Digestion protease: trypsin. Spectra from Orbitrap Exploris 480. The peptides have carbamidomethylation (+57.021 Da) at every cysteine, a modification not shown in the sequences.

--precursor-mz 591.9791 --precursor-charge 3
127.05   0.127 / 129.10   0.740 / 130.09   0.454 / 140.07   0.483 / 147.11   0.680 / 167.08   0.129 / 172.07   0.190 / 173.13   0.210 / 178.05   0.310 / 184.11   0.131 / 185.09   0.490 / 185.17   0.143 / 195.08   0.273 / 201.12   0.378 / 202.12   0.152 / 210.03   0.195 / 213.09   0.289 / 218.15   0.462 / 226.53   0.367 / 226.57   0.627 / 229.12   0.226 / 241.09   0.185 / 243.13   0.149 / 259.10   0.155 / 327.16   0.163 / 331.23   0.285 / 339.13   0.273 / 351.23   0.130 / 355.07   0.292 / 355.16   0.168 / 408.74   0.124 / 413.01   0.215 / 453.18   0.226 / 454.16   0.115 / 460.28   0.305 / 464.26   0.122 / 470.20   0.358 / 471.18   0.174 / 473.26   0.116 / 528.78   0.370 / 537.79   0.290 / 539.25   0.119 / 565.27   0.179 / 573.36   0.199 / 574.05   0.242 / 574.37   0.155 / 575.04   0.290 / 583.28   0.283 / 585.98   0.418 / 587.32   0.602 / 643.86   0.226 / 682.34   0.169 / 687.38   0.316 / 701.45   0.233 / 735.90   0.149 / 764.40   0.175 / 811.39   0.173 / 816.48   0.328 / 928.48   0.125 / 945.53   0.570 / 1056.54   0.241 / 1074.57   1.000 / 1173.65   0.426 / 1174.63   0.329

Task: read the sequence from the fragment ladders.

The precursor's neutral mass is 1772.915 Da, given m/z 591.9791 and charge 3+.

Series: y; read from: C-terminus; start: water plus a proton (19.018):
y1 147.11: +128.09 = K
y2 218.15: +71.04 = A
y3 331.23: +113.08 = L/I
y4 460.28: +129.05 = E
y5 573.36: +113.08 = L/I
y6 701.45: +128.09 = K
y7 816.48: +115.03 = D
y8 945.53: +129.05 = E
y9 1074.57: +129.04 = E
y10 1173.65: +99.08 = V
From: last y ion; to: whole peptide (MH+); difference: 600.27 = a gap (residues unknown)

Putting the steps together: <600.27>VEEDKLELAK. This is not a full sequence. L is written for L/I.

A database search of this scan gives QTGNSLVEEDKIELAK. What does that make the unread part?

The gap of 600.27 is QTGNSL, calculated 600.287.
Its calculated mass is 1772.916 Da, and the precursor gives 1772.915.

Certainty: confident
Assignments: y9 (1074.57); y1-H2O (129.10); y1 (147.11); y10 2+ (587.32); y8 (945.53); y2 (218.15); y1-NH3 (130.09); y10 (1173.65); precursor-H2O 3+ (585.98); y2-NH3 (201.12); y9-H2O 2+ (528.78); b5-H2O (470.20); y7 (816.48); y12 2+ (687.38); y4 (460.28); y9 2+ (537.79); b2-NH3 (213.09); y3 (331.23); b6-H2O (583.28); y9-H2O (1056.54); y6 (701.45); y11 2+ (643.86); internal VE (229.12); y5 (573.36); internal GN (172.07); internal GNS-H2O (241.09); y14-NH3 2+ (764.40); b5-NH3 (471.18); b8-H2O (811.39); b7-H2O (682.34); internal GNS (259.10); a2 (202.12); internal IE (243.13); y13-NH3 2+ (735.90); y6 2+ (351.23); y8-NH3 (928.48); y7 2+ (408.74); y8-H2O 2+ (464.26); y8 2+ (473.26)